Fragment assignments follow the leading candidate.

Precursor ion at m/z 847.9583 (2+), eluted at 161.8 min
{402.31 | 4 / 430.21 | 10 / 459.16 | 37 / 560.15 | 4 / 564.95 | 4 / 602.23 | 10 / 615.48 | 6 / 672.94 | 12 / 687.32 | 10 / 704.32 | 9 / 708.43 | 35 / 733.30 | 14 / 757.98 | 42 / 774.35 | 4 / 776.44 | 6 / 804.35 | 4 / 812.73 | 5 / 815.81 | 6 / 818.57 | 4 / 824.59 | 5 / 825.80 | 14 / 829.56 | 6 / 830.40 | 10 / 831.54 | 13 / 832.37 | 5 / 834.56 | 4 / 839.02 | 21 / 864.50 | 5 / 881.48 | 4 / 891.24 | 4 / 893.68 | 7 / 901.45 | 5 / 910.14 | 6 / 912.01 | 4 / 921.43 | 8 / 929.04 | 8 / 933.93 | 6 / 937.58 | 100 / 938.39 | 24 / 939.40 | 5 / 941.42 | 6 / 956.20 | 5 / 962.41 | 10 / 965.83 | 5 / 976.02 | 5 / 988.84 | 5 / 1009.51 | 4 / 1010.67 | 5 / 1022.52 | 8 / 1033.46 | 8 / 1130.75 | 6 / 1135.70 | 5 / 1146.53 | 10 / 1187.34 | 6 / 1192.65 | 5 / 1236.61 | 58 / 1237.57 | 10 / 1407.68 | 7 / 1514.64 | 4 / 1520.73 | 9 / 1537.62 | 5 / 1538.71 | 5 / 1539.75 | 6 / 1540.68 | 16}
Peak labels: 733.30 = y6 | 864.50 = y7 | 921.43 = y8 | 1022.52 = y9 | 1135.70 = y10 | 1236.61 = y11 | 459.16 = b3 | 560.15 = b4 | 774.35 = b6 | 831.54 = b7 | 962.41 = b8 | 1033.46 = b9 | 1146.53 = b10 | 1407.68 = b12 | 1520.73 = b13 | 839.02 = p-H2O++ | 832.37 = b7 13C | 1237.57 = y11 13C
Proposed peptide: [TMT6plex]-GGN[Deamidated]TLTGMALNFIR [99%]
Modifications: a TMT 6/10/11-plex tag on the N-terminus and deamidation on N3; Theoretical neutral mass: 1693.9024 Da; Precursor error: -0.2 ppm; Matched intensity: 33%; Cleavages seen: 10 of 13; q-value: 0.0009; Protein: Collagen alpha-1(XII) chain (COL12A1, Q99715); Protein positions: 1273-1286; Precursor neutral mass: 1693.902 Da; Residues the ladder does not order: G1-N3, N11-F12

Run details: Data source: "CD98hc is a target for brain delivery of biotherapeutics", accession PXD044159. Origin (species): Homo sapiens. Proteins were cut into peptides with trypsin. The fragmentation method was CID, and the measurements were made on Orbitrap Fusion. Expect fragment mass errors of up to 0.5 m/z.